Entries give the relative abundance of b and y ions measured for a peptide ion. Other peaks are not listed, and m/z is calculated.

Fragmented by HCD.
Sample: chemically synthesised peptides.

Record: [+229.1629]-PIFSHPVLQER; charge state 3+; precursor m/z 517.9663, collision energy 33
741.425:100 [y6]
674.407:73 [b4]
371.216:64 [y6++]
545.304:55 [y4]
644.373:28 [y5]
587.375:26 [b3]
406.237:20 [b5++]
811.466:19 [b5]
440.307:18 [b2]
175.119:13 [y1]
432.220:10 [y3]
504.297:7 [b7++]
439.746:5 [y7++]
560.839:3 [b8++]
304.162:2 [y2]
454.763:2 [b6++]
624.869:2 [b9++]
689.390:2 [b10++]
878.484:2 [y7]
965.516:1 [y8]

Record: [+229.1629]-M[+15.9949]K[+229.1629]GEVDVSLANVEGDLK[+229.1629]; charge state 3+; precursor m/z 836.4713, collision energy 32
376.276:100 [y1]
489.360:97 [y2]
790.451:67 [y5]
661.408:63 [y4]
567.815:62 [b6++]
660.865:47 [b8++]
1003.562:30 [y7]
617.349:24 [b7++]
889.519:24 [y6]
717.407:19 [b9++]
1074.599:19 [y8]
604.387:17 [y3]
809.947:15 [b11++]
752.926:13 [b10++]
1274.715:10 [y10]
1134.623:8 [b6]
460.767:7 [b4++]
1187.683:7 [y9]
1320.723:5 [b8]

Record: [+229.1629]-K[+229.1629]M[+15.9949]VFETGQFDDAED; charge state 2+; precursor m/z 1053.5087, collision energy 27
886.950:100 [b11++]
986.990:63 [b13++]
829.437:53 [b10++]
922.469:50 [b12++]
698.389:29 [b8++]
771.923:23 [b9++]
587.428:11 [b1]
1109.643:10 [b5]
833.532:7 [b3]
711.247:6 [y6]
980.600:6 [b4]
1395.771:6 [b8]
1210.691:5 [b6]
634.360:4 [b7++]
997.375:4 [y9]
1267.712:4 [b7]
263.087:3 [y2]
734.464:3 [b2]
896.327:3 [y8]
1126.417:3 [y10]
334.124:2 [y3]
839.305:2 [y7]
1542.839:2 [b9]
1273.485:1 [y11]

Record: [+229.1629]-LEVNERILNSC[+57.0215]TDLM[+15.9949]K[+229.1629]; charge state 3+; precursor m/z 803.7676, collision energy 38
887.454:100 [b13++]
376.276:48 [y1]
472.297:44 [b2]
343.254:29 [b1]
685.408:29 [b4]
485.780:22 [b6++]
571.365:19 [b3]
814.451:17 [b5]
943.996:13 [b14++]
655.885:9 [b9++]
636.395:8 [y3]
798.426:7 [y11++]
523.311:6 [y2]
598.864:6 [b8++]
829.940:6 [b12++]
699.401:5 [b10++]
779.416:5 [b11++]
542.322:4 [b7++]
852.470:4 [y5]
1017.513:4 [b15++]

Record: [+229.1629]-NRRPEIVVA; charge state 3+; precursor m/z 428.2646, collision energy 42
441.759:100 [b5++]
498.301:15 [b6++]
328.711:5 [b3++]
377.238:5 [b4++]
189.123:4 [y2]
547.835:3 [b7++]
344.213:2 [b1]
500.314:2 [b2]
250.661:1 [b2++]
656.415:1 [b3]